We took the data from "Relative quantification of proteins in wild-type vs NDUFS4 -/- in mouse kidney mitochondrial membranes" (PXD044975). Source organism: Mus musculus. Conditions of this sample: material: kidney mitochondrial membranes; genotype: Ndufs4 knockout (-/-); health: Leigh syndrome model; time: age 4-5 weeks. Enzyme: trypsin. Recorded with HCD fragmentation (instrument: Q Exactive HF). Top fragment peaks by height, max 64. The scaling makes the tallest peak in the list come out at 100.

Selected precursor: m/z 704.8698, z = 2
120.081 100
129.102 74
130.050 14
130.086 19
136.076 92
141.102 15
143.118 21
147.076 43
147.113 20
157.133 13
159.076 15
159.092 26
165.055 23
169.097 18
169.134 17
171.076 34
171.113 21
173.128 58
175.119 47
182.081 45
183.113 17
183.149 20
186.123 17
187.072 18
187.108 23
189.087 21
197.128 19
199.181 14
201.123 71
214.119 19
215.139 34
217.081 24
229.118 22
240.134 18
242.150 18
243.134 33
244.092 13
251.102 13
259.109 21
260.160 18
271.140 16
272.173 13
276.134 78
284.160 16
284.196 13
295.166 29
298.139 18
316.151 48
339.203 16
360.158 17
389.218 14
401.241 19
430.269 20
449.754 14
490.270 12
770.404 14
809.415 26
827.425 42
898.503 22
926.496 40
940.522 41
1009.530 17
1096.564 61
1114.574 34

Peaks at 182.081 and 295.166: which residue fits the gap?
The distance between the peaks is 113.085, which fits the residue mass of leucine or isoleucine (L/I), 113.084.

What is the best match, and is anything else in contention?
1) ELIREEGVTSLY - almost certain

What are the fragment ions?
136.076	Imm-Y
182.081	y1
215.139	a2
243.134	b2
295.166	y2
401.241	VTSL internal
770.404	b6
809.415	b7-H2O
827.425	b7
898.503	a8
926.496	b8
1009.530	b9-H2O
1096.564	b10-H2O
1114.574	b10